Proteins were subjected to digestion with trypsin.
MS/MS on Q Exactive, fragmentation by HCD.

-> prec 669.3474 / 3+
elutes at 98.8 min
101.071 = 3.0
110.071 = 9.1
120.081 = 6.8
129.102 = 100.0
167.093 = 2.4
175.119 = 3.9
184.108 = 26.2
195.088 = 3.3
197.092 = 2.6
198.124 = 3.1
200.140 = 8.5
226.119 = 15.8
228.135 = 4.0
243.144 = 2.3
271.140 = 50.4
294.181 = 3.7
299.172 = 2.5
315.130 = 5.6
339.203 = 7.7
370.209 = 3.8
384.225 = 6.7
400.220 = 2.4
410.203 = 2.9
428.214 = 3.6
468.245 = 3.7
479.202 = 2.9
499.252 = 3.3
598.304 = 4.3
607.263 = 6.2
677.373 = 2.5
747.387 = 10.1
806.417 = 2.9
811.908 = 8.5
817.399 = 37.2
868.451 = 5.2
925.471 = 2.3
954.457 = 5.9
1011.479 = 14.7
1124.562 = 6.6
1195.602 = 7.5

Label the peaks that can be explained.
| m/z | ion |
|---|---|
| 175.119 | y1 |
| 479.202 | y4 |
| 607.263 | y6 |
| 817.399 | y8 |
| 954.457 | y9 |
| 1011.479 | y10 |
| 1124.562 | y11 |
| 1195.602 | y12 |
| 598.304 | y12(2+) |
| 747.387 | y16(2+) |
| 811.908 | y17(2+) |
| 868.451 | y18(2+) |
| 925.471 | y19(2+) |
| 271.140 | b2 |
| 384.225 | b3 |
| 129.102 | a1 |
| 243.144 | a2 |
| 167.093 | GH-CO internal |
| 195.088 | GH internal |
| 200.140 | NI-CO internal |
| 228.135 | NI internal |
| 299.172 | GGAI internal |
| 315.130 | EGGA internal |
| 339.203 | PLGA internal |
| 110.071 | H immonium |

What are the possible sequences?
- (+57.02)-VNIEGGAIALGHPLGASGC(+57.02)R (prob. 85%)
- anything else (prob. 15%)

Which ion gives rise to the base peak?
The peak at m/z 129.102 is a1: the first residue (V), charge 1+, minus CO.

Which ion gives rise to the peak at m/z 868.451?
That's y18(2+) at m/z 868.451, in other words the last 18 residues (IEGGAIALGHPLGASGCR), charge 2+.

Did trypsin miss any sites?
No site was missed.